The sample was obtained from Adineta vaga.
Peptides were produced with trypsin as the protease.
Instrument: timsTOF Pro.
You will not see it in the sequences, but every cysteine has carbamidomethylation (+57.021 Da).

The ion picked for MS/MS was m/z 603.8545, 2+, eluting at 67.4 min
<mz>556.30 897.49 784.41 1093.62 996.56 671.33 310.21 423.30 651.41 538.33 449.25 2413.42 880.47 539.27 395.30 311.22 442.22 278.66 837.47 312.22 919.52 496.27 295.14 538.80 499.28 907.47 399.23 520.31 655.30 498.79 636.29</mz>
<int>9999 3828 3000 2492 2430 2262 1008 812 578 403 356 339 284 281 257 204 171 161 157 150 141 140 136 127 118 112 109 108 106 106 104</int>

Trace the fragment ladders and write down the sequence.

From precursor m/z 603.8545 and charge 2+, the neutral mass comes to 1205.694 Da.

y series, C-terminal residue first, counted from water plus a proton (19.018):
y(n) 556.30: +537.28 = residues not identified by this step
y(n) 671.33: +115.03 = D
y(n) 784.41: +113.08 = L/I
y(n) 897.49: +113.08 = L/I
y(n) 996.56: +99.07 = V
y(n) 1093.62: +97.06 = P
From the final y ion to the full peptide (MH+): 113.08 = L/I

From the N-terminus, the b series, with one proton (1.007) as its origin:
b(n) 310.21: +309.20 = residues not identified by this step
b(n) 423.30: +113.09 = L/I
b(n) 651.41: +228.11 = a gap that may be D + L/I, or E + V, or M + P (this step gives no order)
From: last b ion; to: whole peptide (MH+ - H2O); difference: 537.28 = residues not identified by this step

From these steps alone: LPVLLD(537.28 Da). Leu and Ile weigh the same, so both are written L.

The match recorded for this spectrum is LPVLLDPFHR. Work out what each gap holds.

Gap 537.28 -> PFHR (537.281)
Whole peptide: calculated 1205.692 Da, measured 1205.694.

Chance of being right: 99%
Fragment matches: b3 (310.21); b4 (423.30); y3-NH3 (442.22); y7^2+ (449.25); y8^2+ (498.79); int(PVLLD) (538.33); y9-NH3^2+ (538.80); y4-NH3 (539.27); y4 (556.30); b6 (651.41); y5 (671.33); y6 (784.41); y7-NH3 (880.47); y7 (897.49); y8 (996.56); y9 (1093.62)